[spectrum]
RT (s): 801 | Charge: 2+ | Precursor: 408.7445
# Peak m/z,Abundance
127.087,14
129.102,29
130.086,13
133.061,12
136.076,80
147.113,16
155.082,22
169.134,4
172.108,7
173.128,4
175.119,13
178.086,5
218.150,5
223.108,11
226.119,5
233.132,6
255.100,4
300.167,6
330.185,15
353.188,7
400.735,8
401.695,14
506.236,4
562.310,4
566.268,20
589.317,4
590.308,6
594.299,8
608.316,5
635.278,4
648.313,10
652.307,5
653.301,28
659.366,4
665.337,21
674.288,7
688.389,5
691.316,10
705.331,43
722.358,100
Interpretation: KVELEAK
Estimated probability: 80%
Alternatives: -
Precursor neutral mass: 815.474 Da
Peak labels: {"y1 +K": 147.113, "y2 +A": 218.150, "y5 +ELE": 589.317, "y6 +V": 688.389, "y1-H2O": 129.102, "y1-NH3": 130.086}

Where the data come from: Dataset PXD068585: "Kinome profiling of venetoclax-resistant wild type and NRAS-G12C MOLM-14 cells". The sample was taken from Homo sapiens. Cell lysates (1 mg protein) enriched on multiplexed kinase inhibitor beads, eluted, reduced/alkylated, trypsin digested, C18 desalted; 120-min C18 nanoLC gradient, Orbitrap DDA (HCD, 20 dependent scans). Conditions of this sample: strain: MOLM-14; material: cells; genotype: NRAS G12C; extract: multiplexed kinase inhibitor bead enrichment. Digestion enzyme: trypsin. Instrument and fragmentation method: Q Exactive HF, HCD.